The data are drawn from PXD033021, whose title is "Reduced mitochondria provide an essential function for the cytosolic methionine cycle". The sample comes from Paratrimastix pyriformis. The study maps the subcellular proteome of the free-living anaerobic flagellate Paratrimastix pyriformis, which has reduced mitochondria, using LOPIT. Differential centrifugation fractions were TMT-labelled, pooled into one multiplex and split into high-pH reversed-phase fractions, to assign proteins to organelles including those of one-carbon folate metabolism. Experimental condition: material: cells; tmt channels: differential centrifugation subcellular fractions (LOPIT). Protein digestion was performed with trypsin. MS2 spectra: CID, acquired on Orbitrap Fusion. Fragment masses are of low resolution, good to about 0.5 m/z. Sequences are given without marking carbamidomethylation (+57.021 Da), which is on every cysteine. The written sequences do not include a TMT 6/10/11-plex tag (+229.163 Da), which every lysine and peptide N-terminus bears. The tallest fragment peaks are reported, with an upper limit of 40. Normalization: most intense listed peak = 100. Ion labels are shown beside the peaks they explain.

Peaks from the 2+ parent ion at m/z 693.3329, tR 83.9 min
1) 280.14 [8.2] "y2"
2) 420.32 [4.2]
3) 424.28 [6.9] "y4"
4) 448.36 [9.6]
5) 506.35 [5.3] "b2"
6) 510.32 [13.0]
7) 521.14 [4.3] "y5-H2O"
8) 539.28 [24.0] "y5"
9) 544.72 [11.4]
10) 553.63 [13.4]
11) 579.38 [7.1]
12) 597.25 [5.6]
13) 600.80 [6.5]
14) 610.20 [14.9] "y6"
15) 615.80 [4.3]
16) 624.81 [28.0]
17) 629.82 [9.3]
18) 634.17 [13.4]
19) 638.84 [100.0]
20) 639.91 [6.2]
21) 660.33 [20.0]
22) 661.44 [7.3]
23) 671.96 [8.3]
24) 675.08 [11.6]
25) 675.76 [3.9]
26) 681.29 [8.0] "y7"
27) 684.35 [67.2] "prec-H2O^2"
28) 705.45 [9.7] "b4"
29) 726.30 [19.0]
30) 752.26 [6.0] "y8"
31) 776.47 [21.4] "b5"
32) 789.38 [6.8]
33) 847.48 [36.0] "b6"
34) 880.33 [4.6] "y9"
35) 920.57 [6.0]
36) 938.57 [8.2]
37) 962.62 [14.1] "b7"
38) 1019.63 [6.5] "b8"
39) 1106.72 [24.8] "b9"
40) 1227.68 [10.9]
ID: YLQAAADGSCT
Estimated confidence: 0.99
Modified residues: only the fixed ones | Calculated mass: 1384.6496 Da | Mass error: +1.2 ppm | Intensity explained: 44% | Backbone bonds with an ion: 8 of 10 | Protein: Fascin-like domain-containing protein (PAPYR_8497, A0ABQ8UF56) | Taxon: Paratrimastix pyriformis | Observed mass: 1384.651 Da | Specificity: one end was not made by the enzyme | Stretches of unproven order: Y1-L2, C10-T11